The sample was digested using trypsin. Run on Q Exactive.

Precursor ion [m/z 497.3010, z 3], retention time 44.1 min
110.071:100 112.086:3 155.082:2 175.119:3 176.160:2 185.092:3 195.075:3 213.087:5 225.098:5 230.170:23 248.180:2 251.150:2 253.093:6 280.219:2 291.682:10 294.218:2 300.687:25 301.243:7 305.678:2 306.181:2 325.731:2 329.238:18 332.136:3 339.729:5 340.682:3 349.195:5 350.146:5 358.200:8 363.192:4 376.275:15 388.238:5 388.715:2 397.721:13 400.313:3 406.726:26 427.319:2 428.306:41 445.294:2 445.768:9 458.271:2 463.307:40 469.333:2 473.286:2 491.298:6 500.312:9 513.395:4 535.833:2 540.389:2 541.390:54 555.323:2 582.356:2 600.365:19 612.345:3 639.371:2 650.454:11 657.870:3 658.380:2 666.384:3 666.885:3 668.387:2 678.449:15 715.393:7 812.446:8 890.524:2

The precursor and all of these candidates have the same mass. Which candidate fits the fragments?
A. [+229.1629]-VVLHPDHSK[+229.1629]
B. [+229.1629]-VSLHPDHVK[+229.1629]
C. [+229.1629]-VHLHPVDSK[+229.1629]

A, that is, [+229.1629]-VVLHPDHSK[+229.1629]. In terms of matched b and y ions, the counts are 15 for A, 2 for B and 3 for C.

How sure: very strong, 99%
Assigned peaks: 110.071 [imm(H)]; 185.092 [int(PD-CO)]; 213.087 [int(PD)]; 225.098 [int(HS)]; 230.170 [tag ion]; 251.150 [int(LH)]; 253.093 [int(DH)]; 291.682 [y3-H2O++]; 300.687 [y3++]; 301.243 [a1]; 329.238 [b1]; 339.729 [b4++]; 349.195 [y4-H2O++]; 350.146 [int(HPD)]; 358.200 [y4++]; 376.275 [y1]; 397.721 [y5-H2O++]; 400.313 [a2]; 406.726 [y5++]; 428.306 [b2]; 445.294 [y2-H2O]; 445.768 [b6++]; 463.307 [y2]; 491.298 [precursor-H2O+++]; 513.395 [a3]; 541.390 [b3]; 582.356 [y3-H2O]; 600.365 [y3]; 650.454 [a4]; 678.449 [b4]; 715.393 [y4]; 812.446 [y5]; 890.524 [b6]